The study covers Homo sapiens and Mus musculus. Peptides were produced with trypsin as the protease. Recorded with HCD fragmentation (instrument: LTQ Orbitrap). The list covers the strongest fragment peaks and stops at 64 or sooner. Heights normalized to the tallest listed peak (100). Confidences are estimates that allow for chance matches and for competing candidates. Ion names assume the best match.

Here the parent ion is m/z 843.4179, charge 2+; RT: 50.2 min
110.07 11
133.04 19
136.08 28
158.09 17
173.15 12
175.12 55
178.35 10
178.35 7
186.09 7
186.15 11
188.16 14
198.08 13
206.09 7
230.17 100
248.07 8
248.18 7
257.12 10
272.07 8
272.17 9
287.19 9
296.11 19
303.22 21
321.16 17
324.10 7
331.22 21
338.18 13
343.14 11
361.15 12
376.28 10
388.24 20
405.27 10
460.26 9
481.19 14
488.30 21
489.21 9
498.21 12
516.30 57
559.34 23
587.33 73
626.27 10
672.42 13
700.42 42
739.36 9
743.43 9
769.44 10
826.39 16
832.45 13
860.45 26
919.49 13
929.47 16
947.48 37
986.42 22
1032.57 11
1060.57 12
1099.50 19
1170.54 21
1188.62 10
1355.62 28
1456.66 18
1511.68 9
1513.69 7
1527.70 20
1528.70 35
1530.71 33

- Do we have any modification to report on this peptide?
  Yes, it bears a TMT 6/10/11-plex tag on the N-terminus, carbamidomethylation on C6 and carbamidomethylation on C10.

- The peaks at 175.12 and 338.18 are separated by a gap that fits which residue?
  A gap of 163.06 fits tyrosine (Y), residue mass 163.06.

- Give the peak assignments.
  175.12 y1 +R, 338.18 y2 +Y, 498.21 y3 +C[+57.0215], 626.27 y4 +Q, 739.36 y5 +L, 826.39 y6 +S, 986.42 y7 +C[+57.0215], 1099.50 y8 +L, 1170.54 y9 +A, 1355.62 y11 +GQ, 331.22 b1 +[+229.1629]-T, 388.24 b2 +G, 516.30 b3 +Q, 587.33 b4 +A, 700.42 b5 +L, 860.45 b6 +C[+57.0215], 947.48 b7 +S, 1060.57 b8 +L, 1188.62 b9 +Q, 158.09 y1-17, 321.16 y2-17, 481.19 y3-17, 929.47 b7-18, 303.22 a1, 488.30 a3, 559.34 a4, 672.42 a5, 832.45 a6, 919.49 a7, 1032.57 a8, 186.09 internal GQ, 248.07 internal C[+57.0215]S, 257.12 internal GQA, 296.11 internal C[+57.0215]Y-28, 324.10 internal C[+57.0215]Y, 343.14 internal LC[+57.0215]S-18, 361.15 internal LC[+57.0215]S, 489.21 internal C[+57.0215]SLQ, 133.04 immonium C(cam), 136.08 immonium Y, 230.17 whole tag

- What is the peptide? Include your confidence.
  [+229.1629]-TGQALC[+57.0215]SLQC[+57.0215]YR - 99%

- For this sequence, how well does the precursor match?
  The mass error is -0.9 ppm, as the calculated m/z is 843.4187.

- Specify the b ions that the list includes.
  b1, b2, b3, b4, b5, b6, b7, b8 and b9.

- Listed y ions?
  y1, y2, y3, y4, y5, y6, y7, y8, y9 and y11.